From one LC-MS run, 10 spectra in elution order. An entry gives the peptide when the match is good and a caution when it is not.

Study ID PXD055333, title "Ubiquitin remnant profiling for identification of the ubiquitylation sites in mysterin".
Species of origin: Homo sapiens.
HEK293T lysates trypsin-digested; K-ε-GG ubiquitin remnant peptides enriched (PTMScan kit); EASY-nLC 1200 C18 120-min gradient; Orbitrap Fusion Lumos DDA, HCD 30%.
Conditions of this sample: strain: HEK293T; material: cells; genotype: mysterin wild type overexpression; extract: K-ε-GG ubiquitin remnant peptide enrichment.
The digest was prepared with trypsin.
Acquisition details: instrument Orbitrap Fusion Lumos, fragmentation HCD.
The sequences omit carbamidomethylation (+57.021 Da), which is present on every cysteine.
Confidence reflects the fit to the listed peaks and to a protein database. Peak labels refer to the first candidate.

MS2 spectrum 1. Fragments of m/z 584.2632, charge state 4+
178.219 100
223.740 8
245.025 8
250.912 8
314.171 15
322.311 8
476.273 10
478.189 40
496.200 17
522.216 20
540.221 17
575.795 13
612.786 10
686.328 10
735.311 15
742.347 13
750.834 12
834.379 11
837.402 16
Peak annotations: 612.786 is y12++ | 750.834 is y14++ | 735.311 is b6 | 834.379 is b7
Best match: TK[GG]SCSGVEFSTSGHAYTDTGK
ID confidence: tentative
Also possible: none

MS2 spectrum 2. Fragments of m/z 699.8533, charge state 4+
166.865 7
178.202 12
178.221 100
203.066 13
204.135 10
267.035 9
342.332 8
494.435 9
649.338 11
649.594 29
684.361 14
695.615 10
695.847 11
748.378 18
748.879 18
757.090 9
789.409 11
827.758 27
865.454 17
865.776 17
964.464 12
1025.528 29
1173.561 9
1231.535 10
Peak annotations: 204.135 is y2 | 748.378 is y12++ | 1025.528 is y17++ | 789.409 is y20+++ | 827.758 is y21+++ | 865.454 is y22+++ | 649.338 is y22++++ | 203.066 is b2 | 1173.561 is b11 | 649.594 is y22++++ isotope | 748.879 is y12++ isotope
Best match: SDLDTSKPLSEKPITHK[GG]VEEEDGK
ID confidence: fairly confident
Also possible: none
Chemical formula: C118H194N32O46

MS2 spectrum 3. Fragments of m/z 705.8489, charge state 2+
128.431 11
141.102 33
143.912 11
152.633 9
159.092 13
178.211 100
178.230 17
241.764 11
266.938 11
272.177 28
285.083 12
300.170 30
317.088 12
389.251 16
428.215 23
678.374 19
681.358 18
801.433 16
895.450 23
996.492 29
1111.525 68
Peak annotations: 389.251 is y2 | 681.358 is y4 | 895.450 is y6 | 996.492 is y7 | 1111.525 is y8 | 300.170 is b2 | 272.177 is a2 | 159.092 is imm(W)
Best match: LWDTDVEYK[GG]K
ID confidence: leaning
Also possible: LWDTDVEYKK[GG] [doubtful]

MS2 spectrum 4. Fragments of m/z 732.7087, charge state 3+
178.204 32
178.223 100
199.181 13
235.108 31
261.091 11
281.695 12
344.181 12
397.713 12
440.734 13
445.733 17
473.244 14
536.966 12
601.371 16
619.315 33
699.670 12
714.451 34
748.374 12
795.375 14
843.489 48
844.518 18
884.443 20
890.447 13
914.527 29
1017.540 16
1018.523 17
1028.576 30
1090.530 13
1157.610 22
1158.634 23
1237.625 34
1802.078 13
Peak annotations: 601.371 is y5 | 714.451 is y6 | 843.489 is y7 | 914.527 is y8 | 1028.576 is y9 | 1157.610 is y10 | 795.375 is b6 | 890.447 is b7-H2O | 445.733 is b7-H2O++
Best match: EASHK[GG]QIMENAEINNIIK
ID confidence: fairly confident
Also possible: none
Chemical formula: C92H154N28O32S

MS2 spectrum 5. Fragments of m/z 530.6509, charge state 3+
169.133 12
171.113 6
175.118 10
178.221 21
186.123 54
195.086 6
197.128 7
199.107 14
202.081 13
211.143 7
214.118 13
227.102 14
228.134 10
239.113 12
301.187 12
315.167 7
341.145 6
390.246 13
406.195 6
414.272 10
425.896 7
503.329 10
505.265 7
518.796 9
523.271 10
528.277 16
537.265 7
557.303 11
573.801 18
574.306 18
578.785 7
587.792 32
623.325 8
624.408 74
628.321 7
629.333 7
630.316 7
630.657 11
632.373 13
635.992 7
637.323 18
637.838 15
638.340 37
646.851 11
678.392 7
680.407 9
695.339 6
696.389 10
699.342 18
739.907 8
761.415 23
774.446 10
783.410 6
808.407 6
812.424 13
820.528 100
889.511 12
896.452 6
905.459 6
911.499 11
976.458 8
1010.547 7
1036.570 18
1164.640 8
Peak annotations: 301.187 is y3 | 414.272 is y4 | 624.408 is y6 | 820.528 is y8 | 214.118 is b2 | 528.277 is b5 | 680.407 is y12-NH3++ | 186.123 is a2 | 315.167 is int(SNL) | 557.303 is int(SNLK[GG])
Best match: NVSNLK[GG]PVPLIGPK
ID confidence: fairly confident
Also possible: none
Chemical formula: C72H124N20O20

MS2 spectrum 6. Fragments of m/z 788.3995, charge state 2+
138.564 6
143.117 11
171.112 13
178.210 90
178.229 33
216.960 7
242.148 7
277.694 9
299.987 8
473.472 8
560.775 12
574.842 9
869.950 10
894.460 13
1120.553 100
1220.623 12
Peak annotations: 894.460 is y6 | 1120.553 is y8 | 560.775 is y8++ | 171.112 is b2 | 242.148 is b3 | 143.117 is a2
Best match: GIADVPEWFK[GG]GSR
ID confidence: fairly confident
Also possible: none
Chemical formula: C71H106N20O21

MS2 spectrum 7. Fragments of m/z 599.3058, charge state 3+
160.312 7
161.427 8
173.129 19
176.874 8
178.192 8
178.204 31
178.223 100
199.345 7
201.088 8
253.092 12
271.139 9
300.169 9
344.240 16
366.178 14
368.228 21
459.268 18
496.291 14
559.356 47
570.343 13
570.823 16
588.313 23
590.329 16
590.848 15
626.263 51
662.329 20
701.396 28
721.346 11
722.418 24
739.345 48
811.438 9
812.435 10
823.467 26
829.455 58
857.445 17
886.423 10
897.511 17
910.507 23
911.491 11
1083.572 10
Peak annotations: 559.356 is y4 | 722.418 is y5 | 823.467 is y6 | 910.507 is y7 | 253.092 is b2 | 366.178 is b3 | 626.263 is b5 | 739.345 is b6 | 886.423 is b7 | 721.346 is b6-H2O
Best match: DHIMEIFSTYGK[GG]IK
ID confidence: fairly confident
Also possible: DHIMEIFSTYGKIK[GG] [doubtful]
Chemical formula: C81H126N20O24S

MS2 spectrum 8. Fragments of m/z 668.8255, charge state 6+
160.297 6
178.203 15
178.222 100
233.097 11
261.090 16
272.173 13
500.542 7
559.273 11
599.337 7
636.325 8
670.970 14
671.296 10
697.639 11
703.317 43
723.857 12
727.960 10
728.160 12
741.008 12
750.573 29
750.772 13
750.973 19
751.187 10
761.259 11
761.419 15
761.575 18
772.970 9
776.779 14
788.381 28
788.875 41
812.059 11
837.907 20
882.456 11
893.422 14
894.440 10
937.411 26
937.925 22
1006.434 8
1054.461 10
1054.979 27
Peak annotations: 272.173 is y2 | 937.411 is y14++ | 670.970 is y15+++ | 1054.461 is y16++ | 703.317 is y16+++ | 741.008 is y17+++ | 261.090 is b2 | 559.273 is b10++ | 723.857 is b13++ | 788.381 is b14++ | 837.907 is b15++ | 894.440 is b16++ | 233.097 is a2 | 788.875 is b14++ isotope
Best match: MEIVDHALHALTDEVIIPHSGWEREPNEDCK[GG]PR
ID confidence: fairly confident
Also possible: none
Chemical formula: C172H267N51O56S2

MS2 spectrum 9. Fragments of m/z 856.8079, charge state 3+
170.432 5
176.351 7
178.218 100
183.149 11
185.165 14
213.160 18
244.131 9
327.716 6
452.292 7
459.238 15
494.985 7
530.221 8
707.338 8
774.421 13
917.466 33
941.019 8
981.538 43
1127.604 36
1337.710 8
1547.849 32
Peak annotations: 981.538 is y8 | 1337.710 is y11 | 1547.849 is y13 | 774.421 is y13++ | 213.160 is b2 | 185.165 is a2
Best match: VLLYSLGGAFPIENIYSATK[GG]IGK
ID confidence: tentative
Also possible: VLLYSLGGAFPIENIYSATKIGK[GG] [doubtful]

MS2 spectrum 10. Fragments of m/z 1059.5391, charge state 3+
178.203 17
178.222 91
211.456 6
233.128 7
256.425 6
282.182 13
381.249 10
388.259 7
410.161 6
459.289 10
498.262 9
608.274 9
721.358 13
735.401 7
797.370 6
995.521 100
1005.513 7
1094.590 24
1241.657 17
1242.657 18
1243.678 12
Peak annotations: 388.259 is y3 | 459.289 is y4 | 735.401 is y6 | 995.521 is y8 | 498.262 is y8++ | 1094.590 is y9 | 1241.657 is y10 | 282.182 is b3-H2O | 381.249 is b4-H2O | 608.274 is int(PYFEA) | 721.358 is int(PYFEAI) | 1242.657 is y10 isotope
Best match: LVSVLQNK[GG]MSNYDTDLFVPYFEAIQK
ID confidence: tentative
Also possible: none